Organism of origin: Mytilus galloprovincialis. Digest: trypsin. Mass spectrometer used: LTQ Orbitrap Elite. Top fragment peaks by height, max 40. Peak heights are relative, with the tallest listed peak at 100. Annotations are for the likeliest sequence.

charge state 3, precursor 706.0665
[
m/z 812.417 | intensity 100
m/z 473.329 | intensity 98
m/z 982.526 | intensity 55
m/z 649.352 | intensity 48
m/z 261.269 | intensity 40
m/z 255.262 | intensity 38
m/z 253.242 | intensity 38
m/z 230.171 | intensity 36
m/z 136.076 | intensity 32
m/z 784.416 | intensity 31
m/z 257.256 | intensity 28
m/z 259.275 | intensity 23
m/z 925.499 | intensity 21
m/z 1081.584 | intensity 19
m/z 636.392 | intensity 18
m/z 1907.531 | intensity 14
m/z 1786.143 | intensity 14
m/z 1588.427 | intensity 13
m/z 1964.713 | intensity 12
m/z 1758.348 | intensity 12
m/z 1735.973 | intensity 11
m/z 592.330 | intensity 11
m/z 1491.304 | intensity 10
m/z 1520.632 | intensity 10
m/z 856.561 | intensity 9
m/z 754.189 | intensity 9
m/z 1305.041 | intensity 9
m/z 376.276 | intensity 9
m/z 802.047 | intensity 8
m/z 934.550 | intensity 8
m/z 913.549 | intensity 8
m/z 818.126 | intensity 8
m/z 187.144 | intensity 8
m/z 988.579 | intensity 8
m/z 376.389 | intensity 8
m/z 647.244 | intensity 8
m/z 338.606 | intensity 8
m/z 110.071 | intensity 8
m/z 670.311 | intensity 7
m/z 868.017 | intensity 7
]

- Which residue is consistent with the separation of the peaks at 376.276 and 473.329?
  A difference of 97.053 is observed; it matches proline (P), residue mass 97.053.

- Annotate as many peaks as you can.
  - 376.276: y1 +K(tmt)
- 473.329: y2 +P
- 636.392: y3 +Y
- 934.550: y6 +LGQ
- 592.330: b4
- 649.352: b5 +G
- 812.417: b6 +Y
- 925.499: b7 +L
- 982.526: b8 +G
- 1081.584: b9 +V
- 784.416: a6
- 136.076: immonium Y
- 230.171: tag ion

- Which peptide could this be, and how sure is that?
  (tmt)-GTGFGYLGVTLGQYPK(tmt)
Match confidence: 99%

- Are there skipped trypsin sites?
  No site was missed.